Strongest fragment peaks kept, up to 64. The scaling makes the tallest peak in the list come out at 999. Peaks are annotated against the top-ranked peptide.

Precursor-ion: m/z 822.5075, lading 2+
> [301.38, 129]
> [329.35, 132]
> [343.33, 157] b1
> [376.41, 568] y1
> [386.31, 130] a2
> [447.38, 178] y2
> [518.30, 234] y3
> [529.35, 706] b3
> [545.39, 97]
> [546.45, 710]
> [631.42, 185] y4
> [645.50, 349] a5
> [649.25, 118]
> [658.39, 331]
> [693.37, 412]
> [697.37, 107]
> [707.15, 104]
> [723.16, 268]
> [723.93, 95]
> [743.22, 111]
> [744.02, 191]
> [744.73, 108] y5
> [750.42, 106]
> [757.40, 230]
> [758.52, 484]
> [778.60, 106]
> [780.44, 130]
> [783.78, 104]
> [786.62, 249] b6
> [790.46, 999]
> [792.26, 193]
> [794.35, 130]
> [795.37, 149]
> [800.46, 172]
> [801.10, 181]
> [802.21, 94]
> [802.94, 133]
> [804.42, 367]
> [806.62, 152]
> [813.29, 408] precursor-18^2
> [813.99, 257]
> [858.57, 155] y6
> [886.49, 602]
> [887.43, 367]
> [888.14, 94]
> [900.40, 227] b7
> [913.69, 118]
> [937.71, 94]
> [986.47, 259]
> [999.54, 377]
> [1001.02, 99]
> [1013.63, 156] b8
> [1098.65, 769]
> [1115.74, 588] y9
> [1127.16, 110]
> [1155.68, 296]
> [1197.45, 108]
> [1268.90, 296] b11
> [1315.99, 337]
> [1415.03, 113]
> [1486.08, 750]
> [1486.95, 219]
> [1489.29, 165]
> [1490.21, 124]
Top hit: (tmt)-LADSGLNIIAAK(tmt), 0.99
Modifications: a TMT 6/10/11-plex tag on the N-terminus and a TMT 6/10/11-plex tag on K12 | Precursor mass error: -1.2 ppm | Explained intensity: 28%

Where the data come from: The protease here was trypsin. Fragmentation: CID; instrument: Orbitrap Fusion Lumos. Fragments were measured at unit resolution, so match them within 0.5 m/z.